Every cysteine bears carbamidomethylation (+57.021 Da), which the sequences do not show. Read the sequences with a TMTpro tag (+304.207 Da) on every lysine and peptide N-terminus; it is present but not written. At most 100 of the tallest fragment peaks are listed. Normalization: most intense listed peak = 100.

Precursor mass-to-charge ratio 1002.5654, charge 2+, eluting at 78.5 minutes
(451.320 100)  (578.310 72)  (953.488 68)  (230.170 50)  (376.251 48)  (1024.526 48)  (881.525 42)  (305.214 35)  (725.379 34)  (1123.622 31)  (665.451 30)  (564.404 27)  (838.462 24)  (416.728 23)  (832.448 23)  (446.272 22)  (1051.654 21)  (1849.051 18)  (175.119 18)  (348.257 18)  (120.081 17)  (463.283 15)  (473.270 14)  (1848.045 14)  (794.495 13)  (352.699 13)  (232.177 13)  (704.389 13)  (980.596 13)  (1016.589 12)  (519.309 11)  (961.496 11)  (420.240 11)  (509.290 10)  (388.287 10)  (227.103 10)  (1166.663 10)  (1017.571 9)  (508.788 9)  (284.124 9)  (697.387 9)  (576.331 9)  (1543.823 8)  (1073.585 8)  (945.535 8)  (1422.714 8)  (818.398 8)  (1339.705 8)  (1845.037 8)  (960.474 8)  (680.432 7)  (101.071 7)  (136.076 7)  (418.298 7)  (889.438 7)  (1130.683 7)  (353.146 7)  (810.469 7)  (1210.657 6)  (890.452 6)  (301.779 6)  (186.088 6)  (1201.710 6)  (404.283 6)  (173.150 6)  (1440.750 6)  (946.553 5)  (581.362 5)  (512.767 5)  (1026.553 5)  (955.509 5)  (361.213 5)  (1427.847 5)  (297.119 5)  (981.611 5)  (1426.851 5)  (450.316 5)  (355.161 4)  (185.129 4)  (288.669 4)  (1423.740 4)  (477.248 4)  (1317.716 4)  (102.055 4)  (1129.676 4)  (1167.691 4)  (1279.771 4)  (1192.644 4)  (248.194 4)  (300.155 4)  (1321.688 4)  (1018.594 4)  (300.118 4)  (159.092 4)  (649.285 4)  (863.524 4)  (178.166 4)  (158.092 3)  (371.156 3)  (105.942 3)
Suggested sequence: ASDFLDAVSETIK
Reliability: 0.99
Theoretical neutral mass: 2003.1072 Da | Explained intensity: 49% | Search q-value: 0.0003 | Residues whose order the peaks leave open: none
Fragment ions:
  102.055 immonium E
  120.081 immonium F
  300.155 LDA internal
  305.214 whole tag
  348.257 a1
  376.251 b1
  451.320 y1
  463.283 b2
  564.404 y2
  578.310 b3
  665.451 y3
  697.387 a4
  725.379 b4
  794.495 y4
  810.469 a5
  838.462 b5
  881.525 y5
  953.488 b6
  980.596 y6
  1024.526 b7
  1166.663 y8
  1422.714 b11-H2O

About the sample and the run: The biological material was derived from Arabidopsis thaliana. Sample conditions: material: seedlings; medium: MS solid medium. Protein cleavage by trypsin. The peptide ions were fragmented by HCD; the mass spectrometer was Q Exactive HF.